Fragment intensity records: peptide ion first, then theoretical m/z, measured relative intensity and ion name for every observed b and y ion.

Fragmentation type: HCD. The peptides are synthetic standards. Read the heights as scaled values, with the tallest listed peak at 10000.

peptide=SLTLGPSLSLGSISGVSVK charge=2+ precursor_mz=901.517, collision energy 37
- 1387.779 (3674) y15
- 1330.758 (3469) y14
- 1233.705 (1224) y13
- 1146.673 (1735) y12
- 1033.589 (7349) y11
- 946.557 (3164) y10
- 833.473 (6836) y9
- 776.451 (2959) y8
- 576.335 (5918) y6
- 489.303 (2754) y5
- 333.213 (4082) y3
- 302.171 (6733) b3
- 201.123 (10000) b2
- 147.113 (4795) y1

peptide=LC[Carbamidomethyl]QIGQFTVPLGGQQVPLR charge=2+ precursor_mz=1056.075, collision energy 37
- 1709.970 (300) y16
- 1596.886 (1600) y15
- 1539.864 (400) y14
- 1411.806 (1500) y13
- 1264.737 (1801) y12
- 1163.690 (1300) y11
- 1064.621 (10000) y10
- 967.568 (200) y9
- 855.489 (400) y16++
- 854.484 (1000) y8
- 797.463 (300) y7
- 740.441 (100) y6
- 700.345 (200) b6
- 612.383 (200) y5
- 572.286 (200) b5
- 515.265 (700) b4
- 484.324 (500) y4
- 402.181 (3101) b3
- 385.256 (2500) y3
- 274.122 (2500) b2
- 175.119 (900) y1

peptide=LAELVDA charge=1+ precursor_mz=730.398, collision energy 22
- 641.350 (3401) b6
- 546.277 (700) y5
- 526.324 (10000) b5
- 427.255 (3999) b4
- 417.234 (700) y4
- 314.171 (1500) b3
- 304.150 (200) y3
- 185.128 (100) b2

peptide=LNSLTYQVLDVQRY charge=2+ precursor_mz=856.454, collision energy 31
- 1484.774 (2100) y12
- 1397.742 (1899) y11
- 1284.658 (10000) y10
- 1183.611 (8398) y9
- 1020.547 (5698) y8
- 892.489 (6499) y7
- 793.420 (5400) y6
- 692.361 (800) b6
- 680.336 (4299) y5
- 565.309 (5898) y4
- 529.298 (600) b5
- 466.241 (2100) y3
- 338.182 (1400) y2
- 315.166 (5000) b3
- 228.134 (5000) b2

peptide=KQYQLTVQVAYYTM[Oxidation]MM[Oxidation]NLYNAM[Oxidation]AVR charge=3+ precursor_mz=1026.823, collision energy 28
- 1485.774 (2222) b12
- 1345.606 (3333) y11
- 1322.710 (4443) b11
- 1214.566 (2222) y10
- 1159.647 (4443) b10
- 1088.610 (4443) b9
- 1067.530 (4443) y9
- 989.541 (4443) b8
- 953.487 (3333) y8
- 861.483 (4443) b7
- 840.403 (10000) y7
- 762.414 (3333) b6
- 677.340 (4443) y6
- 661.859 (1111) b11++
- 661.367 (3333) b5
- 580.327 (1111) b10++
- 563.297 (2222) y5
- 544.809 (2222) b9++
- 495.274 (1111) b8++
- 492.260 (2222) y4
- 345.224 (2222) y3
- 274.187 (2222) y2
- 175.119 (5557) y1

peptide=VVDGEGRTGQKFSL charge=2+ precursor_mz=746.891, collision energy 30
- 1294.639 (5000) y12
- 1179.612 (1400) y11
- 1127.580 (2900) b11
- 999.485 (3101) b10
- 993.548 (2000) y9
- 814.405 (1600) b8
- 697.357 (2900) y13++
- 681.344 (5601) b13++
- 647.823 (2100) y12++
- 637.828 (10000) b12++
- 590.309 (3799) y11++
- 564.294 (1700) b11++
- 497.277 (600) y9++
- 494.297 (1100) y4
- 366.202 (800) y3
- 314.171 (900) b3
- 219.134 (1100) y2
- 199.144 (4800) b2
- 132.102 (500) y1

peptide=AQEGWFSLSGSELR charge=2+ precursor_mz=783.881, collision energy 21
- 1367.659 (4666) y12
- 1238.616 (4333) y11
- 1181.595 (2000) y10
- 1006.463 (1000) b9
- 995.516 (10000) y9
- 919.431 (1333) b8
- 848.447 (8667) y8
- 806.347 (1000) b7
- 761.415 (3000) y7
- 748.362 (667) y13++
- 719.315 (2666) b6
- 684.333 (3000) y12++
- 648.331 (6001) y6
- 572.246 (4333) b5
- 561.299 (3667) y5
- 504.278 (667) y4
- 417.246 (667) y3
- 386.167 (1333) b4
- 329.146 (3000) b3
- 288.203 (1000) y2
- 200.103 (5669) b2
- 175.119 (667) y1

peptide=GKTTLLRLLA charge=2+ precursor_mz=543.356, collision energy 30
- 900.588 (10000) y8
- 883.572 (1200) b8
- 799.540 (5000) y7
- 770.488 (500) b7
- 698.492 (2200) y6
- 614.387 (300) b6
- 585.408 (2900) y5
- 514.845 (600) y9++
- 501.303 (500) b5
- 498.832 (2000) b9++
- 472.324 (1100) y4
- 442.290 (1100) b8++
- 388.219 (600) b4
- 385.748 (600) b7++
- 287.171 (1300) b3
- 203.139 (400) y2
- 186.124 (7500) b2

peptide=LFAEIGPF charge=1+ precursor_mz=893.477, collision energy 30
- 633.324 (400) y6
- 631.345 (500) b6
- 574.324 (800) b5
- 461.239 (8999) b4
- 433.245 (4700) y4
- 332.197 (4900) b3
- 320.160 (5298) y3
- 263.139 (10000) y2
- 261.160 (4600) b2

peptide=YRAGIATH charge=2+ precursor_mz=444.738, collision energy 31
- 733.399 (2700) b7
- 632.352 (2100) b6
- 569.304 (400) y6
- 561.314 (1200) b5
- 448.230 (500) b4
- 328.162 (300) y3
- 320.172 (300) b2
- 257.124 (1200) y2
- 156.077 (10000) y1

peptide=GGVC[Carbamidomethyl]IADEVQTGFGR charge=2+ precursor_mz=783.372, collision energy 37
- 1352.626 (1000) y12
- 1192.596 (3000) y11
- 1079.512 (10000) y10
- 1008.474 (4500) y9
- 893.448 (4299) y8
- 764.405 (3501) y7
- 665.337 (2700) y6
- 558.270 (100) b6
- 537.278 (2500) y5
- 487.233 (300) b5
- 436.230 (2200) y4
- 379.209 (600) y3
- 374.149 (2300) b4
- 232.140 (1400) y2
- 214.119 (2300) b3
- 175.119 (1200) y1
- 115.050 (100) b2

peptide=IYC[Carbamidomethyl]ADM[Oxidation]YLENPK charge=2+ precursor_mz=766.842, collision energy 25
- 1419.592 (600) y11
- 1289.518 (500) b10
- 1256.529 (7100) y10
- 1175.475 (500) b9
- 1096.498 (5200) y9
- 1046.432 (300) b8
- 1025.461 (3701) y8
- 933.348 (400) b7
- 910.434 (1300) y7
- 770.285 (500) b6
- 763.398 (1500) y6
- 710.300 (4800) y11++
- 628.768 (10000) y10++
- 623.249 (400) b5
- 600.335 (1300) y5
- 508.222 (400) b4
- 487.251 (1500) y4
- 437.185 (2800) b3
- 358.208 (2200) y3
- 277.155 (3301) b2
- 244.166 (2800) y2
- 147.113 (100) y1

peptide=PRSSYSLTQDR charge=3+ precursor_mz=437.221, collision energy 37
- 791.405 (600) b7
- 719.368 (1200) y6
- 678.321 (3701) b6
- 632.336 (2500) y5
- 591.289 (2900) b5
- 519.252 (10000) y4
- 428.225 (3501) b4
- 418.204 (3701) y3
- 341.193 (500) b3
- 339.664 (300) b6++
- 290.146 (1600) y2
- 260.130 (200) y4++
- 254.161 (1400) b2
- 214.616 (300) b4++
- 175.119 (5200) y1

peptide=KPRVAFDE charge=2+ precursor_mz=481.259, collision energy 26
- 833.415 (10000) y7
- 814.457 (3401) b7
- 736.362 (700) y6
- 699.430 (2900) b6
- 552.362 (1300) b5
- 410.156 (600) y3
- 407.732 (8101) b7++
- 382.256 (200) b3
- 350.219 (1400) b6++
- 276.684 (200) b5++
- 263.087 (2600) y2
- 226.155 (200) b2
- 148.060 (2600) y1